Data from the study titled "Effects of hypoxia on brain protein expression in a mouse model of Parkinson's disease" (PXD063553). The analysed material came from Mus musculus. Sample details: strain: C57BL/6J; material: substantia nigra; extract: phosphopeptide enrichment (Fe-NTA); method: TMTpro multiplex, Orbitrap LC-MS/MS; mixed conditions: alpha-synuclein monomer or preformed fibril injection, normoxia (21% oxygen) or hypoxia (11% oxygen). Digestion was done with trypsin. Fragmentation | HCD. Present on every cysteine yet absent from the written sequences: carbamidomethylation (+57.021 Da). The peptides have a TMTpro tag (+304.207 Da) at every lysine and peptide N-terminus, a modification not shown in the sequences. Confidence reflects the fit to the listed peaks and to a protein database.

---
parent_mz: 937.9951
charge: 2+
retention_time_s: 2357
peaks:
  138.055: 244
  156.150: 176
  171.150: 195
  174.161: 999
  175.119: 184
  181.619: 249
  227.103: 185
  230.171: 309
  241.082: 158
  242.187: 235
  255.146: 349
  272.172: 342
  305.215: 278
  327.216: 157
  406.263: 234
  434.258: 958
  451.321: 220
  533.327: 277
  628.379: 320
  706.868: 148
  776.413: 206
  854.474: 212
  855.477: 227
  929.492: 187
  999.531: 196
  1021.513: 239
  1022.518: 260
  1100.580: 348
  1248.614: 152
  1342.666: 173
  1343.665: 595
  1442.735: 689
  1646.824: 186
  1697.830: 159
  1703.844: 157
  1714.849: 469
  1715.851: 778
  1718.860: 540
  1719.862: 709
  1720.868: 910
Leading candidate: EVGGETGSPELSGVPR
Confidence: 90%
Modified residues: only the fixed ones
Calculated mass: 1873.9706 Da
Protein match: Brevican core protein (Bcan, Q61361)
Location: 539-554
Observed mass: 1873.976 Da
Assignments: 434.26 is b1, 255.15 is y2-NH3, 272.17 is y2, 628.38 is y6, 305.22 is tag ion, 533.33 is b2, 1022.52 is b8 iso1, 1021.51 is b8, 406.26 is a1, 855.48 is y8 iso1, 854.47 is y8, 776.41 is b5, 175.12 is y1, 1342.67 is y14